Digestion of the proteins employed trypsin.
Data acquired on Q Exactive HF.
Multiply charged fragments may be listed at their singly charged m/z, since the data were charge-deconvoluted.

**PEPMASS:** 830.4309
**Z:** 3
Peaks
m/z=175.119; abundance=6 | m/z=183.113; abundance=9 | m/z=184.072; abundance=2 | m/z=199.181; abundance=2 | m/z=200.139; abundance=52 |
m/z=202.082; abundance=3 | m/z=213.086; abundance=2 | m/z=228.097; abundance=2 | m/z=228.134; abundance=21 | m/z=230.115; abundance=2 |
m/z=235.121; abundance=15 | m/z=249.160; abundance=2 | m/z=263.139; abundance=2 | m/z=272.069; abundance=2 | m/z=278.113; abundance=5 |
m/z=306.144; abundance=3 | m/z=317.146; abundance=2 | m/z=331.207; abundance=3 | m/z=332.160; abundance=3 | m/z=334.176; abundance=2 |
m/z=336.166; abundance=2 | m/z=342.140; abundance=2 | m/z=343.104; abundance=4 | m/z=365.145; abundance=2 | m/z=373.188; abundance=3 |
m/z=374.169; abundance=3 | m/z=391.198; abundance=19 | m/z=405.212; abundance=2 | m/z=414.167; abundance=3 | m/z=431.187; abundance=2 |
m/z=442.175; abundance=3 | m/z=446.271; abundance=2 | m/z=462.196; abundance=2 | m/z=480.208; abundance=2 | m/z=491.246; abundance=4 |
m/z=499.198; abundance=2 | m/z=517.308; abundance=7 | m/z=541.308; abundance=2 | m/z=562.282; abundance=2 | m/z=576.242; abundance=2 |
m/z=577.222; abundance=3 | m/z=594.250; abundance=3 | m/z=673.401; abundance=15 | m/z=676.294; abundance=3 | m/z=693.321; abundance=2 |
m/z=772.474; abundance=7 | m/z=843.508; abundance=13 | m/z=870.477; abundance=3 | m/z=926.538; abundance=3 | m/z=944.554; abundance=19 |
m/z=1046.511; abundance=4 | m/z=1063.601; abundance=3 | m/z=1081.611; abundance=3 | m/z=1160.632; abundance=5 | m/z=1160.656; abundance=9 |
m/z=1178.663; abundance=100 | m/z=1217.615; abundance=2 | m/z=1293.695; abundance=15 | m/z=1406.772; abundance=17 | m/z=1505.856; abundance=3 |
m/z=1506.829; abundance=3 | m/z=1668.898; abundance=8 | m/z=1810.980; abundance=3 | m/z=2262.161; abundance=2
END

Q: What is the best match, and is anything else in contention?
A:
#1 NLYNSSAAYVLDPHTAVGVAASLR, 99%

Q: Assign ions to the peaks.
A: 175.119 is y1; 446.271 is y4; 517.308 is y5; 673.401 is y7; 772.474 is y8; 843.508 is y9; 944.554 is y10; 1081.611 is y11; 541.308 is y11^2+; 1178.663 is y12; 1293.695 is y13; 1406.772 is y14; 1505.856 is y15; 1668.898 is y16; 870.477 is y17^2+; 1810.980 is y18; 2262.161 is y22; 228.134 is b2; 391.198 is b3; 926.538 is y10-18; 1063.601 is y11-18; 1160.656 is y12-18; 373.188 is b3-18; 374.169 is b3-17; 200.139 is a2; 184.072 is internal NS-18; 202.082 is internal NS; 213.086 is internal DP; 230.115 is internal SAA; 235.121 is internal PH; 263.139 is internal YV; 278.113 is internal YN; 306.144 is internal AAY; 317.146 is internal SSAA; 334.176 is internal AYV; 336.166 is internal PHT; 365.145 is internal YNS; 405.212 is internal AAYV; 491.246 is internal YVLD